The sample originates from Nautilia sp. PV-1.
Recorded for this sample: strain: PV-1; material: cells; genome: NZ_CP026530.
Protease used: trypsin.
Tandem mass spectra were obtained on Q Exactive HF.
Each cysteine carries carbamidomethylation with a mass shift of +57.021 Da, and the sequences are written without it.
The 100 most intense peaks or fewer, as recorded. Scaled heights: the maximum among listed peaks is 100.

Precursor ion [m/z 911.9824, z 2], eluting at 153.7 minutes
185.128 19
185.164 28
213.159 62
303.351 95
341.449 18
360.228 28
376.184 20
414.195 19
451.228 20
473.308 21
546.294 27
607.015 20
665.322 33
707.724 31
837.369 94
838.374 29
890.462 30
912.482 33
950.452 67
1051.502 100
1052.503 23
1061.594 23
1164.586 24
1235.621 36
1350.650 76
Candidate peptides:
- IVFLDALTLGDVDFER	very high, 99%
Modified residues: none; Elemental formula: C84H131N19O26; Bonds covered: 10 of 15; Source protein: D-isomer specific 2-hydroxyacid dehydrogenase, NAD-binding (NAMH_0061, B9L794); Position in protein: 3-18; Order taken from the database: I1-V2, G10-D11, V12-D13, F14-R16
Matched peaks: y3 (451.228); y5 (665.322); y7 (837.369); y8 (950.452); y9 (1051.502); y10 (1164.586); y11 (1235.621); y12 (1350.650); b2 (213.159); b3 (360.228); b4 (473.308); a2 (185.164); internal AL (185.128); internal FLD (376.184); y7 iso1 (838.374); y9 iso1 (1052.503)